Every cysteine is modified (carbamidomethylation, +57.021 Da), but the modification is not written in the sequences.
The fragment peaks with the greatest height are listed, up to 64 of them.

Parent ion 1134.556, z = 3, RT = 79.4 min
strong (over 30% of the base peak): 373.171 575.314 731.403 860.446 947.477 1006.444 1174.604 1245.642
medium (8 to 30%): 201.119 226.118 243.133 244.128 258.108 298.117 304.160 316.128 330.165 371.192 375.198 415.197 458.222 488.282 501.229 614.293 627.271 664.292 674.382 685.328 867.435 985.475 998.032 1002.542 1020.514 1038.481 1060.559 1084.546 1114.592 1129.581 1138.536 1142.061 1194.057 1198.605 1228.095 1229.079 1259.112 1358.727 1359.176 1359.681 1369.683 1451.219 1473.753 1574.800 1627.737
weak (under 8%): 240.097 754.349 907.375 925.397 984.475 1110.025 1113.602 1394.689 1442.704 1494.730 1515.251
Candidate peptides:
1. [Carbamyl]-SLEQYDQVLDGAHGASLTDLANLSEGVSLAER: 0.99
Elemental formula: C143H229N41O55
Matched intensity: 72%
Precursor neutral mass: 3400.646 Da
Stretches of unproven order: S1-L2, D6-Q7, G11-A12, H13-A15, S16-L17, E31-R32
What each peak is: b2-18 at 226.12 | int. EQ-18 at 240.10 | int. LE at 243.13 | b2 at 244.13 | int. EQ at 258.11 | y2 at 304.16 | int. LTD at 330.17 | int. LEQ at 371.19 | b3 at 373.17 | y3 at 375.20 | y4 at 488.28 | b4 at 501.23 | y5 at 575.31 | b5 at 664.29 | y6 at 674.38 | y7 at 731.40 | y8 at 860.45 | b7 at 907.38 | y9 at 947.48 | b8 at 1006.44 | y20^2+ at 1020.51 | y10 at 1060.56 | y22^2+ at 1084.55 | y23^2+ at 1142.06 | y11 at 1174.60 | y24^2+ at 1198.61 | b23^2+ at 1228.10 | y12 at 1245.64 | y13 at 1358.73 | y27^2+ at 1369.68 | y28-17^2+ at 1442.70 | y28^2+ at 1451.22 | y14 at 1473.75 | y29^2+ at 1515.25 | y15 at 1574.80 | b15 at 1627.74

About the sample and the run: The sample is from Homo sapiens. The sample: strain: BT-474; material: cultured breast cancer cells; extract: full proteome, hydrophilic strong anion exchange fractionation; fraction: 23. Protease for the digest: trypsin. Fragmentation used: HCD.